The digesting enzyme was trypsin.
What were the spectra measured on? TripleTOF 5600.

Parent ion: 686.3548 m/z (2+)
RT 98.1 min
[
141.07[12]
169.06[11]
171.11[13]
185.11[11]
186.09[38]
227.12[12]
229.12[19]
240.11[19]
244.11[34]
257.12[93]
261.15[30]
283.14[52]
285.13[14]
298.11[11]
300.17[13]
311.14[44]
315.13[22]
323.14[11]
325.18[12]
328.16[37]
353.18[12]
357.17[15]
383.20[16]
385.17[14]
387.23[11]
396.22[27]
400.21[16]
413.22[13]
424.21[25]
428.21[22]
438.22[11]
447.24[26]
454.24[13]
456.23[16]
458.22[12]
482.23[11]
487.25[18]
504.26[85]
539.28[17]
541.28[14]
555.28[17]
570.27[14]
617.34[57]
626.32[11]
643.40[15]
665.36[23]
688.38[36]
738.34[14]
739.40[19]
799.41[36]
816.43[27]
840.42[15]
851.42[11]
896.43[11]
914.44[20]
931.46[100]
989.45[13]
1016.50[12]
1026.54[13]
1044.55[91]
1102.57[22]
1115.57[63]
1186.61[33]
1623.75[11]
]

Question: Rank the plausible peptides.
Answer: ANAALDQAIGWNK (confidence 0.99)

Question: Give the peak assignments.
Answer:
y2 +NK: 261.15
y3 +W: 447.24
y4 +G: 504.26
y5 +I: 617.34
y6 +A: 688.38
y7 +Q: 816.43
y8 +D: 931.46
y9 +L: 1044.55
y10 +A: 1115.57
y11 +A: 1186.61
b2 +AN: 186.09
b3 +A: 257.12
b4 +A: 328.16
y7-NH3: 799.41
y7-NH3^2+: 400.21
y8-NH3: 914.44
y9-H2O: 1026.54
b4-NH3: 311.14
b5-NH3: 424.21
b8-NH3: 738.34
b9-NH3: 851.42
a4: 300.17
int. DQA: 315.13
int. LDQ: 357.17
int. ALDQ: 428.21

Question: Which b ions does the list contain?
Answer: b2, b3 and b4.

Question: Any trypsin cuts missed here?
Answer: No missed sites.

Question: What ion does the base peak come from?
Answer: The annotation at m/z 931.46 is y8, which stands for the last 8 residues (DQAIGWNK), charge 1+.